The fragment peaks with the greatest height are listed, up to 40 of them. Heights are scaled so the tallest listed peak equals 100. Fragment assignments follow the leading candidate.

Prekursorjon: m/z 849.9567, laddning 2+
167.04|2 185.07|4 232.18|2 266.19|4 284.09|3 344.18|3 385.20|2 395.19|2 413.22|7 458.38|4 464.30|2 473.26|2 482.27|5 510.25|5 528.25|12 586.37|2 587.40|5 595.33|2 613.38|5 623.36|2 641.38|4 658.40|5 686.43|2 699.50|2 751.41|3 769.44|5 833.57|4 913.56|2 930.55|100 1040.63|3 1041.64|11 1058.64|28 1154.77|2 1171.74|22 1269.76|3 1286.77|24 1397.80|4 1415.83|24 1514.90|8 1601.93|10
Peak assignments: 232.18 is y2, 458.38 is y4, 587.40 is y5, 686.43 is y6, 833.57 is y7, 930.55 is y8, 1058.64 is y9, 1171.74 is y10, 586.37 is y10^2+, 1286.77 is y11, 1415.83 is y12, 1514.90 is y13, 1601.93 is y14, 185.07 is b2, 284.09 is b3, 413.22 is b4, 528.25 is b5, 641.38 is b6, 769.44 is b7, 913.56 is y8-NH3, 1040.63 is y9-H2O, 1041.64 is y9-NH3, 1154.77 is y10-NH3, 1269.76 is y11-NH3, 1397.80 is y12-H2O, 167.04 is b2-H2O, 266.19 is b3-H2O, 395.19 is b4-H2O, 510.25 is b5-H2O, 623.36 is b6-H2O, 751.41 is b7-H2O, 613.38 is a6
Peptide matches:
1. PSVEDLQPFVELIGR	99%
Mods: none | Error: +0.0 ppm | Residues the ladder does not order: G14-R15

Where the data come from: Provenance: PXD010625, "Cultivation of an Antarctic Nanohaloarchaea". Recorded for this sample: run type: fraction series; organism: Candidatus Nanohaloarchaeum antarcticus with Halorubrum lacusprofundi (enrichment co-culture); material: cells (whole cell protein extract); extract: SDS-PAGE gel slice, in-gel trypsin digest; fraction: gel slice 95-175 kDa. Digest: trypsin. Analysis was carried out on Orbitrap Fusion Lumos. MS2 resolution: low (0.5 m/z tolerance).